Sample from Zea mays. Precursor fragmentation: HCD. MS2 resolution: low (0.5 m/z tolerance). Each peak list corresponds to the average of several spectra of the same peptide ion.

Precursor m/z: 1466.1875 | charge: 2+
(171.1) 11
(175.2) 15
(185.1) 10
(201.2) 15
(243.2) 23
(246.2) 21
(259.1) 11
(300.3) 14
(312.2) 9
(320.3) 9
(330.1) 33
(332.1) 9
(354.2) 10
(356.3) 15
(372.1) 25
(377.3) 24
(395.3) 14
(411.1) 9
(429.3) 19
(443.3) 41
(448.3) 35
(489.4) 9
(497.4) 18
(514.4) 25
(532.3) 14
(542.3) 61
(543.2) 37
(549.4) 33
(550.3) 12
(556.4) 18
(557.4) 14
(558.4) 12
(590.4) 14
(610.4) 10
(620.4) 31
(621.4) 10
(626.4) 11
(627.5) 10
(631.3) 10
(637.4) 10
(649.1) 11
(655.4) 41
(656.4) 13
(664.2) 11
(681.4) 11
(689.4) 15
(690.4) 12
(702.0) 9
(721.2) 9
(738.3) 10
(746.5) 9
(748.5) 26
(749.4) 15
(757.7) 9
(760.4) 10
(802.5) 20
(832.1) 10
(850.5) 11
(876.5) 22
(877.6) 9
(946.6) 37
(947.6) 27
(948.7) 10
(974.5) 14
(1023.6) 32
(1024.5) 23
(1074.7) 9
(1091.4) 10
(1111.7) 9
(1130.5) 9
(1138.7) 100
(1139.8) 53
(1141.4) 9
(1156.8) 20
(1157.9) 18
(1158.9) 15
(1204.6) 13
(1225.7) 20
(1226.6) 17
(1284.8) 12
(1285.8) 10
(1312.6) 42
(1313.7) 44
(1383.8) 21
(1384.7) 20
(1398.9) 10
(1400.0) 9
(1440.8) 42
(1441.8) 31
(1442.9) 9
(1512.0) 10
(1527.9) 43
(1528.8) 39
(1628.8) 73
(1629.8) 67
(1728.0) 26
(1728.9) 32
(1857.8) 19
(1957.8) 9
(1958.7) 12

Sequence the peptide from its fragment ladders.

Precursor m/z 1466.1875, charge 2+, neutral mass 2930.360 Da.

y series, read from the C-terminus, beginning at water plus a proton (19.018):
y1 175.2: +156.2 = R
y2 246.2: +71.0 = A
y3 377.3: +131.1 = M
y4 448.3: +71.0 = A
y5 549.4: +101.1 = T
y6 620.4: +71.0 = A
y7 748.5: +128.1 = K/Q
y8 876.5: +128.0 = K/Q
y9 1023.6: +147.1 = F
y10 1138.7: +115.1 = D
y11 1225.7: +87.0 = S
y12 1312.6: +86.9 = S
y13 1383.8: +71.2 = A
y14 1440.8: +57.0 = G
y15 1527.9: +87.1 = S
y16 1628.8: +100.9 = T
y17 1728.0: +99.2 = V
y19 1957.8: +229.8 = a gap, perhaps D + D, or E + T, or M + V
Gap between the last y ion and the whole peptide (MH+): 973.6 = residues left unassigned

b ions: N-terminus first, starting mass one proton (1.007):
b2 171.1: +170.1 = a gap, perhaps A + V, or G + L/I
b3 300.3: +129.2 = E
b4 429.3: +129.0 = E
b5 542.3: +113.0 = L/I
b6 655.4: +113.1 = L/I
b7 802.5: +147.1 = F
b9 974.5: +172.0 = a gap, perhaps A + T, or D + G
b11 1204.6: +230.1 = a gap, perhaps D + D, or E + T, or M + V

Reading, N- to C-terminus: (170.1 Da)EELLF(172.0 Da)(230.1 Da)VTSGASSDF(K/Q)(K/Q)ATAMAR (unresolved stretches are given as masses). L = Leu or Ile.

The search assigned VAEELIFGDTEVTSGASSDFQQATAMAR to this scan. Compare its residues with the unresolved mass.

Gap 170.1 -> VA (170.106)
Gap 172.0 -> GD (172.048)
Gap 230.1 -> TE (230.090)
Whole peptide: calculated 2930.360 Da, measured 2930.360.

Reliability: 0.99
Interpreted peaks:
- 171.1: b2
- 175.2: y1
- 246.2: y2
- 300.3: b3
- 377.3: y3
- 429.3: b4
- 448.3: y4
- 514.4: a5
- 532.3: y5-NH3
- 542.3: b5
- 549.4: y5
- 550.3: y5 13C
- 620.4: y6
- 621.4: y6 13C
- 637.4: b6-H2O
- 655.4: b6
- 656.4: b6 13C
- 721.2: y14++
- 748.5: y7
- 749.4: y7 13C
- 802.5: b7
- 876.5: y8
- 877.6: y8 13C
- 946.6: a9
- 974.5: b9
- 1023.6: y9
- 1024.5: y9 13C
- 1138.7: y10
- 1139.8: y10 13C
- 1204.6: b11
- 1225.7: y11
- 1226.6: y11 13C
- 1312.6: y12
- 1313.7: y12 13C
- 1383.8: y13
- 1384.7: y13 13C
- 1440.8: y14
- 1441.8: y14 13C
- 1527.9: y15
- 1528.8: y15 13C
- 1628.8: y16
- 1629.8: y16 13C
- 1728.0: y17
- 1728.9: y17 13C
- 1957.8: y19
- 1958.7: y19 13C